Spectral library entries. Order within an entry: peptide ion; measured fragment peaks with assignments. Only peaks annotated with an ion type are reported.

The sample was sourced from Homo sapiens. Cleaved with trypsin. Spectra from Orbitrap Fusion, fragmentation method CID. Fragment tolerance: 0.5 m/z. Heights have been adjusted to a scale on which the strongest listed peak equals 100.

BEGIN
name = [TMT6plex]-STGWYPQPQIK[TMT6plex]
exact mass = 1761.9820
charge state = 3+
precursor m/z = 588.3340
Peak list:
357.89;100 "y4++" / 376.21;17 "y1" / 461.50;8 "b6++" / 470.21;78 "y6++" / 489.33;16 "y2" / 490.43;6 "y2 M+1"
525.11;9 "b7++" / 661.35;8 "b4" / 694.68;20 "b10++" / 714.43;43 "y4" / 824.42;68 "b5" / 939.50;3 "y6"
1049.56;24 "b7"
END
Confidence: confident

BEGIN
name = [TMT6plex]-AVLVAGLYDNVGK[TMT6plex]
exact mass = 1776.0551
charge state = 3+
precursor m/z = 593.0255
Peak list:
376.24;6 "y1" / 427.28;5 "b7++" / 433.22;41 "y2" / 434.15;4 "y2 M+1" / 514.43;3 "y3-H2O" / 532.36;2 "y3"
587.44;15 "p-H2O+++" / 623.35;6 "b10++" / 673.01;100 "b11++" / 683.54;2 "b5" / 701.52;7 "b12++" / 740.46;5 "b6"
744.30;2 "y5-NH3" / 853.50;5 "b7"
END
Confidence: confident

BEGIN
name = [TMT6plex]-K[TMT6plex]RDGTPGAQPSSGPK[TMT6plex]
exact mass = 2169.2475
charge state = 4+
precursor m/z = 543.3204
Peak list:
376.19;6 "y1" / 401.33;60 "y6++" / 457.35;78 "b9+++" / 473.26;24 "y2" / 474.16;7 "y2 M+1" / 489.71;10 "b10+++"
518.73;52 "b11+++" / 530.34;14 "y3" / 538.81;23 "p-H2O++++" / 566.77;54 "b13+++" / 617.29;15 "y4" / 685.52;100 "b9++"
801.40;9 "y6" / 821.00;12 "b12++"
END
Confidence: confident